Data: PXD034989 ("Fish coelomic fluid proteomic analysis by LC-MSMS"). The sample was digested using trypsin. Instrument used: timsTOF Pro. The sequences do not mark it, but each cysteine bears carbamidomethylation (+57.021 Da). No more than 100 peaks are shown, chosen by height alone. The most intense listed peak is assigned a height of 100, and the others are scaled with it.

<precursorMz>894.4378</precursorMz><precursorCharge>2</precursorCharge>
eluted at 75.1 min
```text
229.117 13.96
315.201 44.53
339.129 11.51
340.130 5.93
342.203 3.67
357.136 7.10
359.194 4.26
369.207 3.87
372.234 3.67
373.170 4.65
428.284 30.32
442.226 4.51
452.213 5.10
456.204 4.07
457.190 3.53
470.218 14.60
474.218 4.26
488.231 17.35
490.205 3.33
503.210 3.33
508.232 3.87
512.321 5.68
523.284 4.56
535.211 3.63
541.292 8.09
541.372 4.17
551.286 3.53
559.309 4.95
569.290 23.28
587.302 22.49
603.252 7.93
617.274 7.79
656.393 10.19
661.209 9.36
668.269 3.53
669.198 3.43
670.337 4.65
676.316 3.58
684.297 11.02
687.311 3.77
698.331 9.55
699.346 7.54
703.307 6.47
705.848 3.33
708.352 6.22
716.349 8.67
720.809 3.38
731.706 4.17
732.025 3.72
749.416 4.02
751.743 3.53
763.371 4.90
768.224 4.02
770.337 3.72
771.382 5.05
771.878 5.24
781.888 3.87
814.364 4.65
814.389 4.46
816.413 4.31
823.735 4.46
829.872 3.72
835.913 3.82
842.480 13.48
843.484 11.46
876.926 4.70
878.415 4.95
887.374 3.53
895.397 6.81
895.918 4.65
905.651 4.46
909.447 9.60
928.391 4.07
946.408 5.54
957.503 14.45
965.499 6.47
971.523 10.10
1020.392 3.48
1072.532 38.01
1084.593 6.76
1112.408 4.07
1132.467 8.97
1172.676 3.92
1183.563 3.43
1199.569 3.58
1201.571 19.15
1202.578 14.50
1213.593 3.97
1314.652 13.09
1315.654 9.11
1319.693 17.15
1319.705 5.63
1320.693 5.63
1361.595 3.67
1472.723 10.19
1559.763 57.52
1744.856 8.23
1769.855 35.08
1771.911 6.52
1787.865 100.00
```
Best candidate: VESGTLEDDWDILPAK - secure
Modifications: none; Formula: C79H122N18O29; Monoisotopic mass: 1786.8625 Da; Explained intensity: 58%; Cleavages seen: 12 of 15; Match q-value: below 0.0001; Protein: Calreticulin (LOC106573818, A0A1S3MP94); Measured neutral mass: 1786.861 Da; Residues the ladder does not order: V1-E2, P14-K16
Assignments:
y3: 315.201
y4: 428.284
y5: 541.372
y6: 656.393
y7: 842.480
y8: 957.503
y9: 1072.532
y10: 1201.571
y11: 1314.652
y12++: 708.352
y13: 1472.723
y14: 1559.763
b2: 229.117
b4: 373.170
b5: 474.218
b6: 587.302
b7: 716.349
b9: 946.408
b10: 1132.467
y10-H2O: 1183.563
y12-H2O++: 699.346
y14-H2O++: 771.382
y14-NH3++: 771.878
y15-H2O++: 835.913
b5-H2O: 456.204
b6-H2O: 569.290
b7-H2O: 698.331
b9-H2O: 928.391
a6: 559.309
precursor: 1787.865
internal DIL: 342.203
internal SGTL: 359.194
y7 M+1: 843.484
y10 M+1: 1202.578
y11 M+1: 1315.654